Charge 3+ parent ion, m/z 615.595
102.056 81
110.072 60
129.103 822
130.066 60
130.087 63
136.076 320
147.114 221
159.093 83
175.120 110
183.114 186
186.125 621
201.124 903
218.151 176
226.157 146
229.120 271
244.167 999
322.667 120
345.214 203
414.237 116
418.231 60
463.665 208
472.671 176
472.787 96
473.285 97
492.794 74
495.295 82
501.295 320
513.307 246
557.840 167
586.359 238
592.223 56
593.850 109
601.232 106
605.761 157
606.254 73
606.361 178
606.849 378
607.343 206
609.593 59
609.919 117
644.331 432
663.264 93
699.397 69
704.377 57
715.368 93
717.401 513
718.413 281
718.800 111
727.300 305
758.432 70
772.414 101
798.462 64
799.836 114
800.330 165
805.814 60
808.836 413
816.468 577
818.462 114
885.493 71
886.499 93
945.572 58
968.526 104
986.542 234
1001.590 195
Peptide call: EVYGADGVDWAPEAEAK plus a calcium ion in place of two protons (+37.947 Da), site not determined
Posterior probability: 90%
Alternatives: -
Peaks accounted for: 147.114 is y1; 218.151 is y2; 418.231 is y4; 644.331 is y6; 322.667 is y6(2+); 715.368 is y7; 605.761 is y11(2+); 663.264 is y12(2+); 727.300 is y14(2+); 808.836 is y15(2+); 229.120 is b2; 129.103 is y1-H2O; 130.087 is y1-NH3; 718.800 is y14-NH3(2+); 799.836 is y15-H2O(2+); 800.330 is y15-NH3(2+); 102.056 is a1; 201.124 is a2; 609.593 is prec-H2O(3+); 609.919 is prec-NH3(3+); 136.076 is immonium Y; 159.093 is immonium W

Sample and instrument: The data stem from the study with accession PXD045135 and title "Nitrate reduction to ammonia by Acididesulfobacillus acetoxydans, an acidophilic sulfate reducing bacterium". organism=Acididesulfobacillus acetoxydans. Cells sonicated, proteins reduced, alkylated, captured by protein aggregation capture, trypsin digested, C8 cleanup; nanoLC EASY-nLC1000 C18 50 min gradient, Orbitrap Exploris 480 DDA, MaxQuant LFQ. Proteins were subjected to digestion with trypsin. Acquisition details: instrument Orbitrap Exploris 480, fragmentation HCD.